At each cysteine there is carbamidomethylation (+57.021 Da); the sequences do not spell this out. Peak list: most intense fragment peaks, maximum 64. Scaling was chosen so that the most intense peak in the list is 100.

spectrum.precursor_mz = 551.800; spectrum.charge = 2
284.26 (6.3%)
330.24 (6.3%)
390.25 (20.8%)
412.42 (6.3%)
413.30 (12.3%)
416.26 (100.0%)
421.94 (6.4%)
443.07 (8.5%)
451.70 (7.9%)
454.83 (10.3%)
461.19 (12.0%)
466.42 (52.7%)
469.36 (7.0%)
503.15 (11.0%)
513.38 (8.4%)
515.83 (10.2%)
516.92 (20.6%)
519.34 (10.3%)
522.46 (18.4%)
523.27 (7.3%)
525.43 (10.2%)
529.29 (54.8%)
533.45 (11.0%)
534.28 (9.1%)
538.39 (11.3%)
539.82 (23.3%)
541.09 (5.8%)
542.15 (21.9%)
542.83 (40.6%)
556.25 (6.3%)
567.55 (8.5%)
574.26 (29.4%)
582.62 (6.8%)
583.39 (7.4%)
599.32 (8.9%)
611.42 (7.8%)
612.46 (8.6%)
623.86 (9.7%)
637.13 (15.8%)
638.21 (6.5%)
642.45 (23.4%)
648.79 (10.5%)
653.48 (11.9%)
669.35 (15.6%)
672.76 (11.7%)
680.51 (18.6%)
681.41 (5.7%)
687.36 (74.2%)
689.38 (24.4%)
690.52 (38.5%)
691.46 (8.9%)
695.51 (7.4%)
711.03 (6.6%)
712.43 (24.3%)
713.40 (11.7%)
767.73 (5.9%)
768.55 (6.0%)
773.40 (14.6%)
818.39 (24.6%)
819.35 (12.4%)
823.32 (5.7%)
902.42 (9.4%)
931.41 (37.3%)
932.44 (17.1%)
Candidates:
1) SLEMLLPSGR (near certain, 99%)
PTMs: none
Calculated mass: 1101.5852 Da
Explained intensity: 37%
Bond coverage: 5 of 9
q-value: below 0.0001
Peak identities: [(330.24, "b3"), (416.26, "y4"), (451.70, "y8²⁺"), (461.19, "b4"), (529.29, "y5"), (542.83, "precursor-H2O²⁺"), (556.25, "b5-H2O"), (574.26, "b5"), (642.45, "y6"), (669.35, "b6-H2O"), (687.36, "b6"), (773.40, "y7"), (902.42, "y8")]

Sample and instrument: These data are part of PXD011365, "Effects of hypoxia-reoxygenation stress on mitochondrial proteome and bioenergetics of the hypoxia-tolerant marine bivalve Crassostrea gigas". Organism: Magallana gigas. Experimental condition: material: gill mitochondria; extract: phosphoprotein-enriched mitochondrial proteins. Enzyme used for proteolysis: trypsin. Fragment m/z values are accurate only to about 0.5.